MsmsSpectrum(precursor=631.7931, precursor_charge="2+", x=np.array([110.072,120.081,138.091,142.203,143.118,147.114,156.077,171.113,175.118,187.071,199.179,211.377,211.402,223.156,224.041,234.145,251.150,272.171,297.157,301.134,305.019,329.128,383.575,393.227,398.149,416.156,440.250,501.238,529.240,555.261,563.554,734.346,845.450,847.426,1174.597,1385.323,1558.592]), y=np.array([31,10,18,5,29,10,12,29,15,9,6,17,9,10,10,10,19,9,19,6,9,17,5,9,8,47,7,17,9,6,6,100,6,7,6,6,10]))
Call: YDHLPEDAFR
Estimated confidence: probable
Share of listed intensity explained: 49%
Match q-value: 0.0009
Organism: Bacillus subtilis
Fragment matches: 110.072 = Imm-H, 120.081 = Imm-F, 175.118 = y1+, 187.071 = internal DA, 223.156 = internal HL-CO, 251.150 = internal HL, 393.227 = y3+, 398.149 = b3-H2O+, 416.156 = b3+, 529.240 = b4+, 734.346 = y6+, 847.426 = y7+

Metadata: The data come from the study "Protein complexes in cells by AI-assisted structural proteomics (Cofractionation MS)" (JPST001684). The biological source of the sample is Bacillus subtilis subsp. subtilis str. 168. Conditions of this sample: strain: 168. Enzyme used for proteolysis: trypsin. Instrument = Q Exactive.